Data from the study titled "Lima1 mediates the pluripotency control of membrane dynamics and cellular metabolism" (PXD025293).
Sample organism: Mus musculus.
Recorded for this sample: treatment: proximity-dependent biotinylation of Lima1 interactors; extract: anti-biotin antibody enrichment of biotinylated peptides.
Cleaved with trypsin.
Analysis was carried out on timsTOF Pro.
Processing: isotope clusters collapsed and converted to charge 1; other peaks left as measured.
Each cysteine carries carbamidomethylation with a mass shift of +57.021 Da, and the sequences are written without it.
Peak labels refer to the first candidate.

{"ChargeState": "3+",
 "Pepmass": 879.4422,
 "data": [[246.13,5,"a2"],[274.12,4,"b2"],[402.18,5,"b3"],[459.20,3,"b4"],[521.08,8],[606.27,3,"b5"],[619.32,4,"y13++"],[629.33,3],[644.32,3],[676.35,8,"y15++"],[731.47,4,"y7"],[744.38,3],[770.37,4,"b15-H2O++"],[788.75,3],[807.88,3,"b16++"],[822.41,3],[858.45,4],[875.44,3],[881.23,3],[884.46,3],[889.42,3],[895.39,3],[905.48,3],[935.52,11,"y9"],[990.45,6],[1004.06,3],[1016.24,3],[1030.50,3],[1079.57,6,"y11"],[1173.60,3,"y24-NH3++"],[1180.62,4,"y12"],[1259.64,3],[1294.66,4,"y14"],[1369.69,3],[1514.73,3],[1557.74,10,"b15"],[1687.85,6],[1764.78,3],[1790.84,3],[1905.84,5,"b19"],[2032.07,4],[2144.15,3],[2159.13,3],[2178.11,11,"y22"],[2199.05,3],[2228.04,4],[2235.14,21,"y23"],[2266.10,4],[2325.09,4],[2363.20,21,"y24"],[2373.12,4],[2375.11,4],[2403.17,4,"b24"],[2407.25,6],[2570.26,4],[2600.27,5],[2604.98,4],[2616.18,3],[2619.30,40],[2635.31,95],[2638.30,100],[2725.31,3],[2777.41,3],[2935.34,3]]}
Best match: CLQGFQLTHSLGGGTGSGM(+15.99)GTLLISK
Match probability: 99%
Other possibilities: -
Intensity explained: 27%
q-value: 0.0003
Observed mass: 2635.305 Da
Order not shown by the fragments: C1-L2, Q6-L11, G18-M19, G20-I24, S25-K26